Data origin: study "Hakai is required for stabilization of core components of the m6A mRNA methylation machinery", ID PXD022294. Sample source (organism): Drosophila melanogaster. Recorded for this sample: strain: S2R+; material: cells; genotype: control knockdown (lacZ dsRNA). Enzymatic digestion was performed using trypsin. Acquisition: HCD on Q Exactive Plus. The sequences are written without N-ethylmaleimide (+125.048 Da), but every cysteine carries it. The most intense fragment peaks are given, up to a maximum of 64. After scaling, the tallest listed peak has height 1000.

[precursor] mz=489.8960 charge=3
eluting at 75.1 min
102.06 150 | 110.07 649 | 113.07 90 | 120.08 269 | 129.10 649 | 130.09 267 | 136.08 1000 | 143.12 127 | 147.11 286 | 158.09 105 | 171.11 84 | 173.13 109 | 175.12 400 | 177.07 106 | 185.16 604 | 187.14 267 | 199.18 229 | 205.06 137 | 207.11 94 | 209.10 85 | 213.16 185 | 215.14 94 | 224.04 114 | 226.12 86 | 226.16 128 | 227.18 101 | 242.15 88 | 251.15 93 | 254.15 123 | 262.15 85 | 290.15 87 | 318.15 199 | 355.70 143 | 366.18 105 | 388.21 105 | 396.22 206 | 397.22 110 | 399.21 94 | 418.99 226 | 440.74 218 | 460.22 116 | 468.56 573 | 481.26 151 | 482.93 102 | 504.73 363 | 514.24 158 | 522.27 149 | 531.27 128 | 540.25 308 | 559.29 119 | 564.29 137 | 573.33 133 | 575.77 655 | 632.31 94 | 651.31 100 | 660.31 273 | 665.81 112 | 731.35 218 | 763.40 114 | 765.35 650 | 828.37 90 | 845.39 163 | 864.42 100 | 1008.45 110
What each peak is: 147.11 (y1 +K), 531.27 (y3 +CR), 660.31 (y4 +E), 731.35 (y5 +A), 366.18 (y5++), 845.39 (y6 +N), 1008.45 (y7 +Y), 504.73 (y7++), 540.25 (y8++ +A), 575.77 (y9++ +A), 632.31 (y10++ +I), 205.06 (b2 +M[Oxidation]G), 318.15 (b3 +I), 460.22 (b5 +AA), 129.10 (y1-H2O), 130.09 (y1-NH3), 828.37 (y6-NH3), 254.15 (b3-CH4SO), 396.22 (b5-CH4SO), 559.29 (b6-CH4SO), 177.07 (a2), 290.15 (a3), 468.56 (parent-CH4SO+++), 242.15 (internal GIA), 102.06 (imm(E)), 136.08 (imm(Y))
Ranked matches:
1. M[Oxidation]GIAAYNAECRK [very strong, 99%]
Molecular formula: C61H98N18O20S2
Monoisotopic mass: 1466.6646 Da
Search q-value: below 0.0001
From protein: Isoleucine--tRNA ligase, cytoplasmic (IleRS, Q8MSW0)
Taxon: Drosophila melanogaster